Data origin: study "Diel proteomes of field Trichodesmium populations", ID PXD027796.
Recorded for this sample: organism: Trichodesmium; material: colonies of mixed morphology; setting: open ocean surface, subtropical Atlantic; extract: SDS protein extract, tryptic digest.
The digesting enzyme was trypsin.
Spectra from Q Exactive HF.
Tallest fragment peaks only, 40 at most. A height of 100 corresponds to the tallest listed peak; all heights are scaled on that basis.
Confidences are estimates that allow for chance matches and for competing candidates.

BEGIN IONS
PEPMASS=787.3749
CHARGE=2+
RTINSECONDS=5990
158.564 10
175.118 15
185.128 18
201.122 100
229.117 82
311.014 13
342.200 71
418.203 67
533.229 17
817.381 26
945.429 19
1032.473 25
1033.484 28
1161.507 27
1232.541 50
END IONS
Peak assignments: y(1) (175.118), y(3) (418.203), y(4) (533.229), y(7) (817.381), y(8) (945.429), y(9) (1032.473), y(10) (1161.507), y(11) (1232.541), b(2) (229.117), b(3) (342.200), a(2) (201.122), LA internal (185.128), y(9) 13C (1033.484)
Suggested sequence: DILAESQGNLDQDR
Match confidence: 99%
Molecular formula: C63H104N20O27
Bonds covered: 9 of 13
Precursor neutral mass: 1572.735 Da
Residues whose order the peaks leave open: D1-I2, G8-L10, Q12-D13